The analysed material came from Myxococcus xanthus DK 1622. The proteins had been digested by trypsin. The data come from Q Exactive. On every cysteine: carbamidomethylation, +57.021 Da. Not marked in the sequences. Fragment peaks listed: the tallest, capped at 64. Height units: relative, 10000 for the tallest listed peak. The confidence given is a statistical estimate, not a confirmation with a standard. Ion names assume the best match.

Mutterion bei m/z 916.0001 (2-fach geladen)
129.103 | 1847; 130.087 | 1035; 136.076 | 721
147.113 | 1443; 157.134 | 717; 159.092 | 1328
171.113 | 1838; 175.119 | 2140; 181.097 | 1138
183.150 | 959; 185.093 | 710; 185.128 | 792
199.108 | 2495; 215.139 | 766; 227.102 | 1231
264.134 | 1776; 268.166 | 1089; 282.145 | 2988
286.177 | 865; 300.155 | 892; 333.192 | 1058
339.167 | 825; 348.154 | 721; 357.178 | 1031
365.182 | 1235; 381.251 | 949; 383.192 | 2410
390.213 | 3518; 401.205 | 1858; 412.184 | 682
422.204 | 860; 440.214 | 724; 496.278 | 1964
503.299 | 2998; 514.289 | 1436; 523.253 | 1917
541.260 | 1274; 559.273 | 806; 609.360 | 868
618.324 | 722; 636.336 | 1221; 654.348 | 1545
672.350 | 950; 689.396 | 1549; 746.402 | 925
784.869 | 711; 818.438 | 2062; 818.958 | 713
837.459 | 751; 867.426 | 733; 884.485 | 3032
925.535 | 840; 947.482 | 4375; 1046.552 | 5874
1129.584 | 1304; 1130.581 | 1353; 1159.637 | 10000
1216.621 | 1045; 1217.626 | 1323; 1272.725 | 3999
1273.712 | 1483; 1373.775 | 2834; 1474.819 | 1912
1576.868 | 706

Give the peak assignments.
y1-H2O 129.103, y1-NH3 130.087, y1 147.113, imm. W 159.092, int(LG) 171.113, int(PT-H2O) 181.097, int(SP) 185.093, int(PT) 199.108, int(TI) 215.139, int(PTT-H2O) 282.145, int(PTT) 300.155, y2 333.192, b4-H2O 339.167, b4 357.178, y3 390.213, int(PTTT) 401.205, b5-H2O 440.214, y4 503.299, int(PTTTI) 514.289, b6-H2O 541.260, b6 559.273, b7-H2O 654.348, b7 672.350, y6 689.396, y7 818.438, y8 947.482, y9 1046.552, y10 1159.637, y11 1272.725, y12 1373.775, y13 1474.819

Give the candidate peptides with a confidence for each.
ASPTTTILVEESVLGWK
Chance of being right: 99%

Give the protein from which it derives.
Carbamoyl phosphate synthase large chain (carB, Q1D6Y8), residues 198 to 214.